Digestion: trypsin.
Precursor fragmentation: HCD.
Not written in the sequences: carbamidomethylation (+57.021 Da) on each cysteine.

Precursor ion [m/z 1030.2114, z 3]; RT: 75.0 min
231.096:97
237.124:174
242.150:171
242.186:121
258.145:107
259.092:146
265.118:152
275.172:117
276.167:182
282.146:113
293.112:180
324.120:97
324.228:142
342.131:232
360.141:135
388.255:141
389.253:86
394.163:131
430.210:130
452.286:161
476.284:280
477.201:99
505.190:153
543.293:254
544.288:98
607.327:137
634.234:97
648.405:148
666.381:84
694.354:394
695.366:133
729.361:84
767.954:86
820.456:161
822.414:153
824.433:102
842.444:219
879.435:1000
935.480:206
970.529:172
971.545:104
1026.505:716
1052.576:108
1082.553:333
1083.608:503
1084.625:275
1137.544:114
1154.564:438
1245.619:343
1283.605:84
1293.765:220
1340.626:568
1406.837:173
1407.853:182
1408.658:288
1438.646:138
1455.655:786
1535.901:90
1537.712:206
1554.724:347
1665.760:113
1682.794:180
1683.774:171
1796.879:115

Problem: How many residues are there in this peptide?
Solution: It has 28 residues.

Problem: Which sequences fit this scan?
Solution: LKPTTPFGQLPILQVDGEQFGQSMSITR [0.99]

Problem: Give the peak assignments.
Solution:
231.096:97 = ?
237.124:174 = ?
242.150:171 = int. QL
242.186:121 = b2
258.145:107 = ?
259.092:146 = ?
265.118:152 = ?
275.172:117 = ?
276.167:182 = y2
282.146:113 = ?
293.112:180 = ?
324.120:97 = ?
324.228:142 = int. LPI
342.131:232 = ?
360.141:135 = ?
388.255:141 = ?
389.253:86 = y3
394.163:131 = ?
430.210:130 = int. PFGQ
452.286:161 = int. QLPI
476.284:280 = y4
477.201:99 = ?
505.190:153 = ?
543.293:254 = int. PFGQL
544.288:98 = ?
607.327:137 = y5
634.234:97 = ?
648.405:148 = ?
666.381:84 = int. PILQVD
694.354:394 = y6
695.366:133 = ?
729.361:84 = ?
767.954:86 = b14++
820.456:161 = ?
822.414:153 = y7
824.433:102 = ?
842.444:219 = ?
879.435:1000 = y8
935.480:206 = ?
970.529:172 = b9
971.545:104 = ?
1026.505:716 = y9
1052.576:108 = ?
1082.553:333 = ?
1083.608:503 = ?
1084.625:275 = ?
1137.544:114 = y10-NH3
1154.564:438 = y10
1245.619:343 = ?
1283.605:84 = y11
1293.765:220 = b12
1340.626:568 = y12
1406.837:173 = b13
1407.853:182 = ?
1408.658:288 = ?
1438.646:138 = ?
1455.655:786 = y13
1535.901:90 = ?
1537.712:206 = ?
1554.724:347 = y14
1665.760:113 = y15-NH3
1682.794:180 = y15
1683.774:171 = ?
1796.879:115 = ?
Another precursor seems to contribute: EETYEYYFDGDFLIQK/2 at m/z 1030.46, with b2 259.092, y2 275.172, b3 360.141, y3 388.255, y5 648.405, y7 820.456, y8 935.480, y9 1082.553, y10 1245.619, y12 1537.712